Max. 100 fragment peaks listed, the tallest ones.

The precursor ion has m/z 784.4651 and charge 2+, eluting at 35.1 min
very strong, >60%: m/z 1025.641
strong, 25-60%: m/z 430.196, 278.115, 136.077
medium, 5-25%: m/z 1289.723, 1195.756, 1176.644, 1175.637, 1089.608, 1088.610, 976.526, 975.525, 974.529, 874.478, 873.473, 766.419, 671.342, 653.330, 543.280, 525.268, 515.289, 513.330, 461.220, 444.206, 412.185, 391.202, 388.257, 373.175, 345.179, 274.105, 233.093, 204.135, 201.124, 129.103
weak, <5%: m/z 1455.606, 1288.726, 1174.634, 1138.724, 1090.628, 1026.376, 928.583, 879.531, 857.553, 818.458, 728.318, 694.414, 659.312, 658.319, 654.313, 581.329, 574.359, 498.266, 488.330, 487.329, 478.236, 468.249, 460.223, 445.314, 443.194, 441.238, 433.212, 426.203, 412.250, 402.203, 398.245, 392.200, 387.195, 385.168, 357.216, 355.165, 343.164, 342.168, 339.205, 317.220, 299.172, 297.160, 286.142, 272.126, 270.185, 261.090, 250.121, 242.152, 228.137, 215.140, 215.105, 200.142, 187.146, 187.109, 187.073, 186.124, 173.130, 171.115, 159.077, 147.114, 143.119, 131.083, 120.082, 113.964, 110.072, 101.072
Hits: {"SADVGIPAGLIELGKK": 0.90, "SADVGIPAGLIELKGK": 0.05}
Formula: C70H122N18O22 | Monoisotopic mass: 1566.8981 Da | Mass error: +11.2 ppm | Share of listed intensity explained: 42% | Backbone bonds with an ion: 10 of 15 | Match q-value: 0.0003 | Observed mass: 1566.916 Da | Cleavage: one end was not made by the enzyme
What each peak is for the leading candidate: 129.103 (y1-H2O) | 131.083 (a2) | 147.114 (y1) | 159.077 (b2) | 242.152 (int AGL) | 270.185 (int VGI) | 272.126 (int DVG) | 274.105 (b3) | 286.142 (int ADV) | 339.205 (int GIPA) | 343.164 (int ADVG) | 345.179 (a4) | 355.165 (b4-H2O) | 373.175 (b4) | 402.203 (a5) | 412.185 (b5-H2O) | 430.196 (b5) | 445.314 (y4) | 513.330 (y10++) | 515.289 (a6) | 525.268 (b6-H2O) | 543.280 (b6) | 574.359 (y5) | 581.329 (int PAGLIE) | 857.553 (y8) | 928.583 (y9) | 1025.641 (y10) | 1138.724 (y11) | 1195.756 (y12)

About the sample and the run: Sample details: material: cells; genotype: wild type; treatment: electron donor: methanol; dose: 20 mM; medium: sulfate basal medium with cobalt and vitamin B12; time: mid-exponential phase. The peptides result from digestion with trypsin. The instrument in this experiment was Orbitrap Exploris 480; ions were fragmented by HCD.